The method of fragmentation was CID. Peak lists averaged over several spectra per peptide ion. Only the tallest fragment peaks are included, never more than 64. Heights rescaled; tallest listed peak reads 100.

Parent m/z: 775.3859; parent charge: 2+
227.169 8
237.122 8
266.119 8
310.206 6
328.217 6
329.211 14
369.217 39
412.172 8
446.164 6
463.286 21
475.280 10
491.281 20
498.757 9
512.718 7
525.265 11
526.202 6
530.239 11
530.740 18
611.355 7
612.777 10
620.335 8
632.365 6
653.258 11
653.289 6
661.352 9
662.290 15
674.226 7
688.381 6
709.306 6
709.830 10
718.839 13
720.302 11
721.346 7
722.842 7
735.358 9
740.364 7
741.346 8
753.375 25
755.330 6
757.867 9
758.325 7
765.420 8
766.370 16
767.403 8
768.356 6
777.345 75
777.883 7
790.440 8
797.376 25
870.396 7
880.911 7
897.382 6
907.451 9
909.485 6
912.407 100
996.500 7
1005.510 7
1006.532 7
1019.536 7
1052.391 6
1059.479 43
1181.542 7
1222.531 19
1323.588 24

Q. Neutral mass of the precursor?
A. Mass (neutral) 1548.757 Da, computed as (m/z − 1.00728) × 2.

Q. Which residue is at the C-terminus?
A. Arginine [R].

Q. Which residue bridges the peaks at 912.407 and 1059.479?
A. Observed 147.072, residue mass 147.068, matched to phenylalanine (F).

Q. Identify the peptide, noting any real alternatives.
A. ILTYFN[Deamidated]GENQPPR 0.99

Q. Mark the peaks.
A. y8 (912.407); y9 (1059.479); y3 (369.217); y7 (797.376); b6 (753.375); y11 (1323.588); a4 (463.286); b4 (491.281); y10 (1222.531); precursor-H2O++ (766.370); y11++ (662.290); y12++ (718.839); y9++ (530.239); internal LTYF (525.265); y12-H2O++ (709.830); b6-H2O (735.358); b5-H2O (620.335); b2 (227.169); y6 (740.364); b10 (1181.542); b3 (328.217); b3-H2O (310.206); y11-H2O++ (653.289)